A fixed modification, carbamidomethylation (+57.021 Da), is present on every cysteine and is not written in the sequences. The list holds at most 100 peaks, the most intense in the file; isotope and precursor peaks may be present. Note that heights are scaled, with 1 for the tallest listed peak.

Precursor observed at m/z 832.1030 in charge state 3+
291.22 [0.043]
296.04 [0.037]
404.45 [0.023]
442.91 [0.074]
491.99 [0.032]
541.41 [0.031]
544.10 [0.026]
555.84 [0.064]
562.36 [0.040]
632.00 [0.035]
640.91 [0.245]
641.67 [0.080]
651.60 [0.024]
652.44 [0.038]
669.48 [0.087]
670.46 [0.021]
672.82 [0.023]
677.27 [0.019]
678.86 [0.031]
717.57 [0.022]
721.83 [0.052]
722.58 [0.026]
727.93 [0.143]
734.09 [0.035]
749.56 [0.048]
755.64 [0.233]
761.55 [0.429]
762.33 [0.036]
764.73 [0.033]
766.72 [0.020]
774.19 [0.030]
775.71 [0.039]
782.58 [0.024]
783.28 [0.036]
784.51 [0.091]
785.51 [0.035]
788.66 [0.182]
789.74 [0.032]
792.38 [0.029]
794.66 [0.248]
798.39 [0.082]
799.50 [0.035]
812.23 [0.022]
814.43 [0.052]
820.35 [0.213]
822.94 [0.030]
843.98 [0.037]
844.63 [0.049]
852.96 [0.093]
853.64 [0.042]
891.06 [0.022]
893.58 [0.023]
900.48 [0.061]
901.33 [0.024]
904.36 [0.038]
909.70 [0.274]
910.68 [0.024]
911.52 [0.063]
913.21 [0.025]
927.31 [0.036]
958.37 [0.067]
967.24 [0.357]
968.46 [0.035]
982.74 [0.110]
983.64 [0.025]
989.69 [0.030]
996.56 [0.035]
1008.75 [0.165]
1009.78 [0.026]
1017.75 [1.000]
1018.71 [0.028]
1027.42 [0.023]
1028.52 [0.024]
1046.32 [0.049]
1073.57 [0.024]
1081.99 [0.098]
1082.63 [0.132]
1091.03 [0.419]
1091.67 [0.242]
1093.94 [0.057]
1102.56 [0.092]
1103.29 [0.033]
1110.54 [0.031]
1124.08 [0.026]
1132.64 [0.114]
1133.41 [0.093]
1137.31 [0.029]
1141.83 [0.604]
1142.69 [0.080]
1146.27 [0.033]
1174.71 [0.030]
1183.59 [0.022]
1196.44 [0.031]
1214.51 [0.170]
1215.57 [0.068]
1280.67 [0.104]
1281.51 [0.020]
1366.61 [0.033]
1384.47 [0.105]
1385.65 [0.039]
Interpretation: (ac)-AVTFTDLHTADGLKALEQHLSGK
How sure: 0.99
Next best: none found
Precursor mass error: +0.3 ppm
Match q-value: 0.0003
Ion assignments: y19 2+ at 1017.75 | y21 2+ at 1141.83 | y21 3+ at 761.55 | y20 2+ at 1091.03 | y18 2+ at 967.24 | y17 2+ at 909.70 | y22 3+ at 794.66 | y12 2+ at 640.91 | b11 at 1214.51 | y19-H2O 2+ at 1008.75 | y20 3+ at 727.93 | y21-H2O 2+ at 1132.64 | y9 at 982.74 | b13 at 1384.47 | y12 at 1280.67 | y20-H2O 2+ at 1081.99 | y16 2+ at 852.96 | b20 2+ at 1102.56 | y15 2+ at 784.51 | y6 at 669.48 | y7 at 798.39 | b11 isotope at 1215.57 | y8 at 911.52 | y3 at 291.22 | b5 at 562.36 | b13 isotope at 1385.65 | b8 at 927.31 | y7 isotope at 799.50 | y10 at 1110.54 | b15 2+ at 792.38 | y9 isotope at 983.64 | b9 at 1028.52 | y6 isotope at 670.46 | y12 isotope at 1281.51 | b6 at 677.27

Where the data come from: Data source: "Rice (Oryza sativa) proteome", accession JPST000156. Taxon: Oryza sativa. Conditions of this sample: material: undifferentiated cultured cells; extract: tryptic digest. Digestion enzyme: trypsin. The data come from LTQ Orbitrap. The fragment scans are low resolution (about ±0.5 m/z).